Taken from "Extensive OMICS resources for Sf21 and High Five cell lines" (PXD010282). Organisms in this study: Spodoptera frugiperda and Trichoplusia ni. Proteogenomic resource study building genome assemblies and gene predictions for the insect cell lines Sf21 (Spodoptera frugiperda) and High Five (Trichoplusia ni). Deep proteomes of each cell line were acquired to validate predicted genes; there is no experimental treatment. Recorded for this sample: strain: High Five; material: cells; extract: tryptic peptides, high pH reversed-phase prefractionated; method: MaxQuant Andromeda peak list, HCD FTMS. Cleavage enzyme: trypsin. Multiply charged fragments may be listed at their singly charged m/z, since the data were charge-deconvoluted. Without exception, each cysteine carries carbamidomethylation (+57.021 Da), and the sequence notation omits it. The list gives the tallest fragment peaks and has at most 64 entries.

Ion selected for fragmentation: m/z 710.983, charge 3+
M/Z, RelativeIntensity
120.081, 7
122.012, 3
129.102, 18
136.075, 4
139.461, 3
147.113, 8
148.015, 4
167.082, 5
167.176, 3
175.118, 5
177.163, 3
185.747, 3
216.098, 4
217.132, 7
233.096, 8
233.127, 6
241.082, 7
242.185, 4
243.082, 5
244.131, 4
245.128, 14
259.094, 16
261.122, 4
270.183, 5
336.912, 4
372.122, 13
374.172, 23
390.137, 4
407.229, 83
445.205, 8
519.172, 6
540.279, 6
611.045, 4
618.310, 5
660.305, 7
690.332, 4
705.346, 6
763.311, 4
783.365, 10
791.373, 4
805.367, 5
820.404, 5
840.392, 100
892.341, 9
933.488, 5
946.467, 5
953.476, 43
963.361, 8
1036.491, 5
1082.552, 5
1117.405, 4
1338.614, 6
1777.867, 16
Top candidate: EMEEPFEASQIGSSAMPYK (98%)
Elemental formula: C92H139N21O33S2 | Bonds covered: 10 of 18 | Measured neutral mass: 2129.927 Da | Order not fixed by the main ion series: E1-E3, P5-F6, S9-Q10, S13-M16, P17-Y18
Peaks accounted for: 120.081 is immonium F, 129.102 is y(1)-H2O, 136.075 is immonium Y, 147.113 is y(1), 216.098 is int. SQ, 217.132 is int. PF-CO, 233.096 is a(2), 241.082 is int. EE-H2O, 243.082 is b(2)-H2O, 245.128 is int. PF, 259.094 is int. EE, 261.122 is y(4)-NH3^2, 372.122 is b(3)-H2O, 374.172 is int. EPF, 390.137 is b(3), 407.229 is y(3), 445.205 is int. PFEA, 519.172 is b(4), 763.311 is b(6), 783.365 is y(7), 840.392 is y(8), 892.341 is b(7), 953.476 is y(9), 963.361 is b(8)